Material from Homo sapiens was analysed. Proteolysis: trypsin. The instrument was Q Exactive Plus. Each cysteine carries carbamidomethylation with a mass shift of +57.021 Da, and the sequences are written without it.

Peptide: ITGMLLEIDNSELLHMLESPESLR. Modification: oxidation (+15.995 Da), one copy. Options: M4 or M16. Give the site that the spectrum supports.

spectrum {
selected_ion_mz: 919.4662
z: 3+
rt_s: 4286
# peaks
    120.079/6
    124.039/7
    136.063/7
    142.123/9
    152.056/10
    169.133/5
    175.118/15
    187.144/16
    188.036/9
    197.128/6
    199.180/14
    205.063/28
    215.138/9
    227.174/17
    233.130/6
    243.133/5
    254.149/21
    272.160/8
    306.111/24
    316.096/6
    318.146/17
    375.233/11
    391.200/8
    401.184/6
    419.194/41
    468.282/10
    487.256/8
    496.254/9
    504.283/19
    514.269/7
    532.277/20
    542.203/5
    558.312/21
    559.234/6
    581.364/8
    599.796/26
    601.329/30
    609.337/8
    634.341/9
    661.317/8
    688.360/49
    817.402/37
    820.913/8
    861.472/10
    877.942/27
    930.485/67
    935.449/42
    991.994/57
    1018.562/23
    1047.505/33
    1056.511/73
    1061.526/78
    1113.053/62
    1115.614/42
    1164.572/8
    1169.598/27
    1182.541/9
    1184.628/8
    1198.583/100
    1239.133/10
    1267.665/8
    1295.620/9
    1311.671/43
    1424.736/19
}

The site that agrees with y18 2+ at 1056.511, y9 at 1061.526 and y10 at 1198.583 is M4 and not M16. The site turns out to be M4: ITGM(ox)LLEIDNSELLHMLESPESLR.

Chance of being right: 0.99
Matched peaks: y10 (1198.583), y9 (1061.526), y18 2+ (1056.511), y8 (930.485), y19 2+ (1113.053), y17 2+ (991.994), y6 (688.360), y11 (1311.671), y16 2+ (935.449), b4 (419.194), y7 (817.402), y18-H2O 2+ (1047.505), y5 (601.329), internal GM(ox) (205.063), y20 2+ (1169.598), y15 2+ (877.942), y10 2+ (599.796), internal TGM(ox) (306.111), b3-H2O (254.149), b5 (532.277), a5 (504.283), internal LL (227.174), internal GM(ox)L (318.146), a2 (187.144), y1 (175.118), internal LL-CO (199.180), y3 (375.233), b5-CH4SO (468.282), b2 (215.138), b6-CH4SO (581.364), a4 (391.200), b3 (272.160), y14 2+ (820.913), b5-H2O (514.269), b4-H2O (401.184), b2-H2O (197.128), internal LE (243.133)